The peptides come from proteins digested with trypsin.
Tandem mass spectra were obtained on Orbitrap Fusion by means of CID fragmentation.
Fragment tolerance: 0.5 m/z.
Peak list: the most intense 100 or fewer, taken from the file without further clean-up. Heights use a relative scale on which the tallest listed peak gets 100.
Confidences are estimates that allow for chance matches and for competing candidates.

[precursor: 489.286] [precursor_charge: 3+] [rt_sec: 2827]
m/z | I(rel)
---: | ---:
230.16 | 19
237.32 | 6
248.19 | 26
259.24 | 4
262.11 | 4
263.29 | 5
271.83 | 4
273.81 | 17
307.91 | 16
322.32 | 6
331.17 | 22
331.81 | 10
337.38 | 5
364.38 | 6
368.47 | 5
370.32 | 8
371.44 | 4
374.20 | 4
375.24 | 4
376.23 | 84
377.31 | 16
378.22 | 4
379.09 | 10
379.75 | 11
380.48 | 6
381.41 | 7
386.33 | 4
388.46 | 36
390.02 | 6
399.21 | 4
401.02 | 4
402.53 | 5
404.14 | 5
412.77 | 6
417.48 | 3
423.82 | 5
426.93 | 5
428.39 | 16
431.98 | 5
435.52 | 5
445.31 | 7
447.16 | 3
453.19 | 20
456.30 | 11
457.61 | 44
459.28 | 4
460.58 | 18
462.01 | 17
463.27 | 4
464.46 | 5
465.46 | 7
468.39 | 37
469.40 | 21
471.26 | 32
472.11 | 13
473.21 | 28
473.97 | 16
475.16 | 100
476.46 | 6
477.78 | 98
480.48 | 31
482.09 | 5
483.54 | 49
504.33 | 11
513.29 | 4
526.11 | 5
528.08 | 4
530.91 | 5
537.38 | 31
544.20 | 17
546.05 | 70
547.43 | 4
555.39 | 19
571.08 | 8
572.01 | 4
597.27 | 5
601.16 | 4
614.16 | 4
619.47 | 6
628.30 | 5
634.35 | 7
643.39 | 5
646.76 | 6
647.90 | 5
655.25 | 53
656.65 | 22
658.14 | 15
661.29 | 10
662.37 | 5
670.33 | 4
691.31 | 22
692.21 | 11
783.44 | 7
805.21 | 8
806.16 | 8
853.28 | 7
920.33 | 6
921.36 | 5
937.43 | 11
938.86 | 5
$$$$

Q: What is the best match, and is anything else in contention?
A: [+229.1629]-NISFNDK[+42.0106]K[+229.1629] 0.95

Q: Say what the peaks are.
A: [(376.23, "y1"), (546.05, "b7^2+ or y2"), (483.54, "precursor-H2O^3+"), (388.46, "y4^2+"), (691.31, "b4"), (331.17, "y3^2+ or y6-H2O^3+"), (460.58, "b6^2+"), (544.20, "b3"), (462.01, "y5^2+"), (273.81, "y2^2+"), (377.31, "y1 isotope"), (692.21, "b4 isotope"), (661.29, "y3"), (805.21, "b5"), (920.33, "b6"), (662.37, "y3 isotope")]

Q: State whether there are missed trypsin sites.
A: It has none.

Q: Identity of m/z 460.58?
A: m/z 460.58 is b6^2+: the first 6 residues (NISFND), charge 2+.

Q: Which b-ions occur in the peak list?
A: b3, b4, b5 and b6.

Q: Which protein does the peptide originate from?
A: Moesin (MSN, P26038), residues 247 to 254 (other genes whose proteins hold it: 2).